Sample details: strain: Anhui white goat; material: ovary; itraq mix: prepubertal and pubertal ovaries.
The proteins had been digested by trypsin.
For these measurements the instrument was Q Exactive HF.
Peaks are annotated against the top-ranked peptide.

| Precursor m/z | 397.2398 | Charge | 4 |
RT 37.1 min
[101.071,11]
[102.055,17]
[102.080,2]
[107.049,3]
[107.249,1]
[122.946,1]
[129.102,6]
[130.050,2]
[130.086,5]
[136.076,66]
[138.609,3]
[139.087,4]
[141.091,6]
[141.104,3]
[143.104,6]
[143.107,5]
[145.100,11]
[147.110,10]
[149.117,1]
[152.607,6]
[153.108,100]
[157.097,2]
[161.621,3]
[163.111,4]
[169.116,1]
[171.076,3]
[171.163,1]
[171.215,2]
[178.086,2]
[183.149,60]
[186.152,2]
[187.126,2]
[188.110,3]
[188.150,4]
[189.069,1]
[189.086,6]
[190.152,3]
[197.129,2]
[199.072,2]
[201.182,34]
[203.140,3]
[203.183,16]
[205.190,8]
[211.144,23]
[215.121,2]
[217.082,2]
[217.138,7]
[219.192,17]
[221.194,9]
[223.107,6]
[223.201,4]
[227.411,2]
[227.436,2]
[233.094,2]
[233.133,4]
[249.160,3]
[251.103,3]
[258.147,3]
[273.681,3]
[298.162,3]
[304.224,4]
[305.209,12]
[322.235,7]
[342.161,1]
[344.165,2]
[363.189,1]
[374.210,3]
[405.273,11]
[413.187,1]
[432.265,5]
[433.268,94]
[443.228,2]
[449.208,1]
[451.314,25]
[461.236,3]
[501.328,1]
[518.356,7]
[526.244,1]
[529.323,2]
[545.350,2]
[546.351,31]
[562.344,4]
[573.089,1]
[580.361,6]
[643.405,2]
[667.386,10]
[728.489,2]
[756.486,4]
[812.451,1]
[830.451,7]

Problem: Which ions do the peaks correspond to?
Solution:
imm(Q)	101.071
imm(E)	102.055
imm(Y)	136.076
whole tag	305.209
a1	405.273
b1	433.268
y1	451.314
PIYS internal	461.236
a2	518.356
b2-NH3	529.323
b2	546.351
y2-H2O	562.344
y2	580.361
b3	643.405
y3	667.386
a4	728.489
b4	756.486
y4	830.451

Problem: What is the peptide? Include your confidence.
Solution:
1. (itraq8)-QLPIYSEK(itraq8) (confidence 99%)